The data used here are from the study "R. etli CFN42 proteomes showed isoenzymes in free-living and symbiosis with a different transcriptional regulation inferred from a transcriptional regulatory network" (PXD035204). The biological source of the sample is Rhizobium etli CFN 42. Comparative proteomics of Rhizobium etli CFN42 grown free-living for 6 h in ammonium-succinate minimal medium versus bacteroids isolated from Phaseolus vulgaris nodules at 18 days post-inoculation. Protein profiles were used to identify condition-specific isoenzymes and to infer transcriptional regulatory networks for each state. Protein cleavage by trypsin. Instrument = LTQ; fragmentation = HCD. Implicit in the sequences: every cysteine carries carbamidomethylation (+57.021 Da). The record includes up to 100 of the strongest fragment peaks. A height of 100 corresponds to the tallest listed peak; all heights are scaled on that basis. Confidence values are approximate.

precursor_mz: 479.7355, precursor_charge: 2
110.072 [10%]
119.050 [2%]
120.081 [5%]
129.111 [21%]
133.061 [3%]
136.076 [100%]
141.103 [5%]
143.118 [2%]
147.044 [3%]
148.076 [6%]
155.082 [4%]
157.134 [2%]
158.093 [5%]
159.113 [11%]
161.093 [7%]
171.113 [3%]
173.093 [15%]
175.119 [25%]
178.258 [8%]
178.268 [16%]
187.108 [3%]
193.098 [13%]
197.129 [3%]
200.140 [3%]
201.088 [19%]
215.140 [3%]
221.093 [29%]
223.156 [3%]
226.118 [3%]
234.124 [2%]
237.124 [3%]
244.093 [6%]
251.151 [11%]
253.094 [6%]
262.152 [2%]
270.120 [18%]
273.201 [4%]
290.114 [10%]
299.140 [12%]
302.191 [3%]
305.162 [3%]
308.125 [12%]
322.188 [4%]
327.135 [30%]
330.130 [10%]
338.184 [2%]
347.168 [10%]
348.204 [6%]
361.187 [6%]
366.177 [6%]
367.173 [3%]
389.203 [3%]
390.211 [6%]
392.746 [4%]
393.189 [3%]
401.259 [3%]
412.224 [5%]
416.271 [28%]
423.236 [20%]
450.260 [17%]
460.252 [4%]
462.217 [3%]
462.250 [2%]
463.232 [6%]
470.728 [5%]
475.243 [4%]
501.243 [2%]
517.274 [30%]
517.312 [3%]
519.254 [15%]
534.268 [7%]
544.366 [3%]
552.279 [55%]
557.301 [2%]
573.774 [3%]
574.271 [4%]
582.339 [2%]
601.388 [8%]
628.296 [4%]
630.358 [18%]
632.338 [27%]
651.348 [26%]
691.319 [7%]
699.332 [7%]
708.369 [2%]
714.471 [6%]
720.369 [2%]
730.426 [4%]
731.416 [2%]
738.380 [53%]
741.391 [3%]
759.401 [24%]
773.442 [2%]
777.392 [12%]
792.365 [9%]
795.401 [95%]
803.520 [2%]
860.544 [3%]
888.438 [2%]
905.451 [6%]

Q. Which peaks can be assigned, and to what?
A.
| m/z | ion |
|---|---|
| 175.12 | y1 +R |
| 322.19 | y2 +F |
| 423.24 | y3 +T |
| 552.28 | y4 +E |
| 651.35 | y5 +V |
| 738.38 | y6 +S |
| 795.40 | y7 +G |
| 221.09 | b2 +YG |
| 308.13 | b3 +S |
| 158.09 | y1-NH3 |
| 305.16 | y2-NH3 |
| 534.27 | y4-H2O |
| 720.37 | y6-H2O |
| 777.39 | y7-H2O |
| 389.20 | y7-H2O^2 |
| 290.11 | b3-H2O |
| 193.10 | a2 |
| 470.73 | precursor-H2O^2 |
| 159.11 | int SV-CO |
| 187.11 | int SV |
| 120.08 | imm. F |
| 136.08 | imm. Y |

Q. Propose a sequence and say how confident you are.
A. {"YGSVETFR": "confident"}
Further peaks fit a co-eluting peptide: AEELGLGDR/2 at m/z 480.24, with b2 201.09, b3 330.13, y3 347.17, y4 460.25, y5 517.27, y6 630.36, y7 759.40, y8 888.44